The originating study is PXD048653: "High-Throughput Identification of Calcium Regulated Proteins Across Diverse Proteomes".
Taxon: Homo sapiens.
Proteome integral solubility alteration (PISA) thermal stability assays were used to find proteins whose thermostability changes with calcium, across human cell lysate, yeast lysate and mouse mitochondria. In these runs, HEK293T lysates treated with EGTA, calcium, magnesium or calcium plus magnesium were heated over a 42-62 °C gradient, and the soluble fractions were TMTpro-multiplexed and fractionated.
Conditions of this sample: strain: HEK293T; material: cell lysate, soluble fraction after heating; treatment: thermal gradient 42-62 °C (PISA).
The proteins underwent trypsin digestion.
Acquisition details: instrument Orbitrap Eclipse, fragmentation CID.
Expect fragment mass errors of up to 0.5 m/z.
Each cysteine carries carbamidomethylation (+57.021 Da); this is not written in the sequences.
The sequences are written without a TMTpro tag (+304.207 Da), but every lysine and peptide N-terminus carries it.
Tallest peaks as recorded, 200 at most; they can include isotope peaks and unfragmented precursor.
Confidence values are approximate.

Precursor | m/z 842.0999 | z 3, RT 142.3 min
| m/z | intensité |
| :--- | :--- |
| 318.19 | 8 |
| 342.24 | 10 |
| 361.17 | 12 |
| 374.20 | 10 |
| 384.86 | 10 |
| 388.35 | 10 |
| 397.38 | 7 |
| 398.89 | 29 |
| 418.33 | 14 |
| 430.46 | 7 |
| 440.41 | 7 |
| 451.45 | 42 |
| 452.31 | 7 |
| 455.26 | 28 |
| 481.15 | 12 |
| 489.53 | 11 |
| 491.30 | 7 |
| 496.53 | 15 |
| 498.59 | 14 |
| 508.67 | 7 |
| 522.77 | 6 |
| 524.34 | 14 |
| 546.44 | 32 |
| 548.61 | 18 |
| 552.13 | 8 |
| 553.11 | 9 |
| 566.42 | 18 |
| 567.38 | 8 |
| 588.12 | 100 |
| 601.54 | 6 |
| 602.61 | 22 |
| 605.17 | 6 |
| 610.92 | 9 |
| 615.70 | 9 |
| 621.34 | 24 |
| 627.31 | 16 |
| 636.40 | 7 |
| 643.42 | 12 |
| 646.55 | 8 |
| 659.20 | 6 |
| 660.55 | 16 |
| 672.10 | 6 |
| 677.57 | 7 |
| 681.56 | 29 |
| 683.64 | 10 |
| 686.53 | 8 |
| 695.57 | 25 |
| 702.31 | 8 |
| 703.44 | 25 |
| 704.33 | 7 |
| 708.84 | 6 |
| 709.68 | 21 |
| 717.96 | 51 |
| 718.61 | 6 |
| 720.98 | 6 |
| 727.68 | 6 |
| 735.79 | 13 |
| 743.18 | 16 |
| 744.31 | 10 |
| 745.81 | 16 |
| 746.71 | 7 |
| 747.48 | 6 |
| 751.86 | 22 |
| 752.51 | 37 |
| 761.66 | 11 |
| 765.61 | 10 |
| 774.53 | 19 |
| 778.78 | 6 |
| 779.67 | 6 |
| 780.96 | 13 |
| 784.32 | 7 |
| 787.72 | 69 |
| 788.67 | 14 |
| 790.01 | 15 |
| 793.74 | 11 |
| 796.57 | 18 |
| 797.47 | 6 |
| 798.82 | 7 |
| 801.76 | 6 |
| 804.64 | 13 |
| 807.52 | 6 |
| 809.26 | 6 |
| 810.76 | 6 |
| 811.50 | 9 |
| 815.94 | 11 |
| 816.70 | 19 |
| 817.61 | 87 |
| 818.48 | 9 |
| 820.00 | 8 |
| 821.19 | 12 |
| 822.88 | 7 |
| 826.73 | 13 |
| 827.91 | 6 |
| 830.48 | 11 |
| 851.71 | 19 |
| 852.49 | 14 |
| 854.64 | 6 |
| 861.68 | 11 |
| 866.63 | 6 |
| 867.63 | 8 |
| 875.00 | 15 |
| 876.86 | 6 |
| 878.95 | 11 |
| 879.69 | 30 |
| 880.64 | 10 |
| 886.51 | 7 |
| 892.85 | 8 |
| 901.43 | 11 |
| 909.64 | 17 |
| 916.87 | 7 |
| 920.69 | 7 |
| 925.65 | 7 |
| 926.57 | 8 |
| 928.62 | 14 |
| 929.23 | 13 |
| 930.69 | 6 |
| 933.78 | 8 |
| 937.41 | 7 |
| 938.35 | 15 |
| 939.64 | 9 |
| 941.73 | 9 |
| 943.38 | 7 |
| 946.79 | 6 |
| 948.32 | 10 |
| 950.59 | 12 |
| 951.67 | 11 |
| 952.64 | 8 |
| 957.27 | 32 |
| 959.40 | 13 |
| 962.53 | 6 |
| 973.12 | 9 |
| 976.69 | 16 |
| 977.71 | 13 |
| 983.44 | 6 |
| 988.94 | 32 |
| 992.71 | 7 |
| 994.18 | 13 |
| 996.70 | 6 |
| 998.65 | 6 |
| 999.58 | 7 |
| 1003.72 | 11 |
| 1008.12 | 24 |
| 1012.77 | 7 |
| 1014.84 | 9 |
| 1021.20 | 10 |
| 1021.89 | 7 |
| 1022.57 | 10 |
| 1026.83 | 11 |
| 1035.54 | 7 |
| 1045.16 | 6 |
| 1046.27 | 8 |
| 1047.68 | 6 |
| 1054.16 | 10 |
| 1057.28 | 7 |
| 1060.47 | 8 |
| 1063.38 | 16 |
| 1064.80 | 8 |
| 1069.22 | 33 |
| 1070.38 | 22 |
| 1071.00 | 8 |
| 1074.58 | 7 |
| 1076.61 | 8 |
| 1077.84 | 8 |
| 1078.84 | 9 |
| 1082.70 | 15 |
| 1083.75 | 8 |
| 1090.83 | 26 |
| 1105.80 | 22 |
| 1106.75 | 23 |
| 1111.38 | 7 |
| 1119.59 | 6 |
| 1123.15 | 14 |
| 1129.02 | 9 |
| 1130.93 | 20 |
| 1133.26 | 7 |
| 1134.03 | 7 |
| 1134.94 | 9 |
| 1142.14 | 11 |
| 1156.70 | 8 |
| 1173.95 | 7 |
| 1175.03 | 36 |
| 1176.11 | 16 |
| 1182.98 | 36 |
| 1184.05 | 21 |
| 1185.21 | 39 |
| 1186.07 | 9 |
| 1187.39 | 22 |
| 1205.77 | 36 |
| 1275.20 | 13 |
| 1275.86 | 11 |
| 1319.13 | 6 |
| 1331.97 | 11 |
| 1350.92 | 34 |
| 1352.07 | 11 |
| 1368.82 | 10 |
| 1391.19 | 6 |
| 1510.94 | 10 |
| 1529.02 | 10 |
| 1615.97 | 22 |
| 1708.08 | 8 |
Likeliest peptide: LQHLLSCYDSGEPVFLGER [0.99]
Formula: C106[13C]7H175N27[15N]2O34S
Theoretical neutral mass: 2523.2752 Da
Mass error: +1.0 ppm
Matched intensity: 20%
Cleavages seen: 15 of 18
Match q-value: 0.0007
Organism: Homo sapiens
Neutral mass: 2523.278 Da
Fragment matches:
m/z 621.34: y5
m/z 817.61: y7
m/z 1003.72: y9
m/z 1205.77: y11
m/z 1368.82: y12
m/z 1615.97: y14
m/z 1054.16: y18^2+
m/z 418.33: b1
m/z 546.44: b2
m/z 683.64: b3
m/z 796.57: b4
m/z 398.89: b4^2+
m/z 909.64: b5
m/z 996.70: b6
m/z 1156.70: b7
m/z 717.96: b9^2+
m/z 761.66: b10^2+
m/z 790.01: b11^2+
m/z 1708.08: b12
m/z 854.64: b12^2+
m/z 1082.70: b16^2+
m/z 1111.38: b17^2+
m/z 928.62: y8-H2O
m/z 752.51: b10-H2O^2+
m/z 660.55: b8^2+ or y17^3+
m/z 703.44: y18^3+ or y6-NH3
m/z 797.47: b4 M+1
m/z 818.48: y7 M+1